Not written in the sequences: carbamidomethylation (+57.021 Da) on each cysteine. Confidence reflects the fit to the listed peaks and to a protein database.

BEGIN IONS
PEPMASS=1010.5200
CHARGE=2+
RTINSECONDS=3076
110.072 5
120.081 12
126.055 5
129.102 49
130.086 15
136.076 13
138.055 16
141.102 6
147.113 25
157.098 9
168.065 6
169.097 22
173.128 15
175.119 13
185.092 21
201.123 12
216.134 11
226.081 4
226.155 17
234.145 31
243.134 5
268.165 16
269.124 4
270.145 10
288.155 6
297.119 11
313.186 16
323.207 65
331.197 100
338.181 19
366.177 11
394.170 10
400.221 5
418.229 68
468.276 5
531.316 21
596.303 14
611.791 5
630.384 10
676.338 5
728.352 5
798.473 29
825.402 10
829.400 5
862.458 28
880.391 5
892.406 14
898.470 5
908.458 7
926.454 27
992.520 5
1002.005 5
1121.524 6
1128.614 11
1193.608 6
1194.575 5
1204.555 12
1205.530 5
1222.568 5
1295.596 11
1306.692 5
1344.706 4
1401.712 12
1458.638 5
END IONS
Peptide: [Gln->pyro-Glu]-QNAPPKGTDTQTPAVLSPSK - 0.99
Explained intensity: 79%; Protein match: 28S rRNA (cytosine(4447)-C(5))-methyltransferase (NOP2, P46087); Protein positions: 716-735; Taxon: Homo sapiens; Observed mass: 2019.025 Da; Residues whose order the peaks leave open: Q1-N2, P5-K6, T8-D9, T10-Q11, P13-A14
Ions assigned: 129.10 (y1-H2O); 130.09 (y1-NH3); 141.10 (int. AP-CO); 147.11 (y1); 157.10 (int. SP-CO); 169.10 (int. AP); 173.13 (int. LS-CO); 185.09 (int. SP); 201.12 (int. LS); 216.13 (y2-H2O); 226.08 (b2); 226.16 (int. PK); 234.15 (y2); 268.17 (int. PAV); 269.12 (a3); 270.15 (int. TPA); 297.12 (b3); 313.19 (y3-H2O); 323.21 (int. PPK); 331.20 (y3); 366.18 (a4); 394.17 (b4); 400.22 (y4-H2O); 418.23 (y4); 531.32 (y5); 596.30 (int. PPKGTD); 611.79 (b12++); 630.38 (y6); 676.34 (b7); 798.47 (y8); 862.46 (y17++); 892.41 (b9); 1002.01 (parent-NH3++); 1121.52 (b11); 1128.61 (y11); 1194.58 (a12); 1204.56 (b12-H2O); 1205.53 (b12-NH3); 1222.57 (b12); 1344.71 (y13); 1401.71 (y14)

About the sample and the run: This one is from Homo sapiens. Conditions of this sample: strain: primary human umbilical vein endothelial cells (HUVEC); material: cells; extract: nuclear protein fraction; treatment: untreated control; method: Q Exactive, data-dependent label-free. Enzyme used for proteolysis: trypsin. Fragmentation = HCD.